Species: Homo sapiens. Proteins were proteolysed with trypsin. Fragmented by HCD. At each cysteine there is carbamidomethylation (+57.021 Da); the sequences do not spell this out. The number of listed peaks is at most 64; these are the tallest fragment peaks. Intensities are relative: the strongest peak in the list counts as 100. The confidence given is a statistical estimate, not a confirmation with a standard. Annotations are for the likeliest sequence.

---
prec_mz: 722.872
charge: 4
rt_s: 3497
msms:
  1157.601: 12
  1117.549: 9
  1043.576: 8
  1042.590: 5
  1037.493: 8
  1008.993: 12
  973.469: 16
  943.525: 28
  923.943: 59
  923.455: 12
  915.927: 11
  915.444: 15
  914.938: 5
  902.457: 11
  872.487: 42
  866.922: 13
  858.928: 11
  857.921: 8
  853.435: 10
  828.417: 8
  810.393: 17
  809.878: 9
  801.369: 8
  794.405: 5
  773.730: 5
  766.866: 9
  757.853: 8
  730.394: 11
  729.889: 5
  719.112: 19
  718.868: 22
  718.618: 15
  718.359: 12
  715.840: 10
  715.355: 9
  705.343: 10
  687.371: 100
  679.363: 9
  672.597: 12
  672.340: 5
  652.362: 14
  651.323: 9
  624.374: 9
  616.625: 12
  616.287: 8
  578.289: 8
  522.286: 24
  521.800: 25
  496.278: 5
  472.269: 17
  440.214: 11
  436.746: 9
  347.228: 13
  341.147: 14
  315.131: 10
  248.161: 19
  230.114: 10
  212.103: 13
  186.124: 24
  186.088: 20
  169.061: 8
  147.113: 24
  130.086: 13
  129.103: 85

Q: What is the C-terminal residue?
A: K, that is, lysine.

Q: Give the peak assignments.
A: 129.103 is y1-H2O, 130.086 is y1-NH3, 147.113 is y1, 169.061 is b2-NH3, 186.088 is b2, 186.124 is internal GK, 212.103 is internal PN, 248.161 is y2, 315.131 is b3, 341.147 is internal PNE, 347.228 is y3, 436.746 is y8(2+), 440.214 is internal PNEV, 472.269 is y9(2+), 521.800 is y10(2+), 522.286 is b9(2+), 578.289 is b10-NH3(2+), 616.287 is b16(3+), 616.625 is b16(3+) isotope, 651.323 is b11(2+), 679.363 is y13(2+), 687.371 is y6, 715.840 is b12(2+), 718.359 is p-H2O(4+), 718.618 is p-NH3(4+), 718.868 is p-NH3(4+) isotope, 719.112 is p-NH3(4+) 2nd isotope, 729.889 is y14(2+), 757.853 is b13-NH3(2+), 794.405 is y15(2+), 801.369 is b14-NH3(2+), 809.878 is b14(2+), 828.417 is b7, 857.921 is b15-NH3(2+), 858.928 is y16(2+), 872.487 is y8, 914.938 is b16-H2O(2+), 915.444 is b8, 923.455 is y17(2+), 923.943 is b16(2+), 943.525 is y9, 973.469 is b17(2+), 1008.993 is b18(2+), 1037.493 is b19(2+), 1042.590 is y10, 1157.601 is y11

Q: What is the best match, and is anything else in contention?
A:
- ANEQKKESKEEETSIDVAGKPNEVTK (confidence 0.99)

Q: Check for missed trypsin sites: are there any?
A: 3 found, after K5, K6 and K9.

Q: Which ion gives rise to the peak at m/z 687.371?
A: The identity of the m/z 687.371 peak is y6: the last 6 residues (PNEVTK), charge 1+.

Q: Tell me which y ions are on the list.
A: y1, y2, y3, y6, y8, y9, y10, y11, y13, y14, y15, y16 and y17.